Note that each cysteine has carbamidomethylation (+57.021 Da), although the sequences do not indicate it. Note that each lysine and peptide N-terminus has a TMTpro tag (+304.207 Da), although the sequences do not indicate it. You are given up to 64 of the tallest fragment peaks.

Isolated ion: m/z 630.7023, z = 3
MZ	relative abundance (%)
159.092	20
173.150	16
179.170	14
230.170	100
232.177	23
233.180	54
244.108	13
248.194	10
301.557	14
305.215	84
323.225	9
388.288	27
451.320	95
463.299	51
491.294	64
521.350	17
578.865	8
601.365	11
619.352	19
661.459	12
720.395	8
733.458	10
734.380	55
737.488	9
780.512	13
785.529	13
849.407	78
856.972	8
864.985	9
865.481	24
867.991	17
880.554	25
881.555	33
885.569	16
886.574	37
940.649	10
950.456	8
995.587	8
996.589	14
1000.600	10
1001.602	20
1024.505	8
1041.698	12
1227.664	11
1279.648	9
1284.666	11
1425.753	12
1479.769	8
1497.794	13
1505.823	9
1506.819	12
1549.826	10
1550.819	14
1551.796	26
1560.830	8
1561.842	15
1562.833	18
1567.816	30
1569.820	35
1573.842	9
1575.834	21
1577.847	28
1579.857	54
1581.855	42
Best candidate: WQDDTGKK
How sure: very strong, 99%
Close rivals: -
Molecular formula: C66[13C]21H139N15[15N]6O24 | Mass error: +1.2 ppm | Matched intensity: 35% | Cleavages seen: 6 of 7 | Species: Rattus norvegicus | Neutral mass: 1889.085 Da | Stretches of unproven order: G6-K7
Fragment ions: 451.320 is y1; 305.215 is intact tag; 849.407 is b4; 491.294 is b1; 734.380 is b3; 463.299 is a1; 159.092 is immonium W; 619.352 is b2; 521.350 is y4++; 1041.698 is y4; 940.649 is y3; 720.395 is b7++; 950.456 is b5; 578.865 is y5++

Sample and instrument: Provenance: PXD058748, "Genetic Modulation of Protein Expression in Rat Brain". The specimen is from Rattus norvegicus. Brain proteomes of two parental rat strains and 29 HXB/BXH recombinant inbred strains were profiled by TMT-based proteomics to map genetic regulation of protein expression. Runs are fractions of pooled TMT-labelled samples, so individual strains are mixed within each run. Recorded for this sample: material: whole brain. Digested with trypsin. Fragmentation: HCD; instrument: Orbitrap Fusion.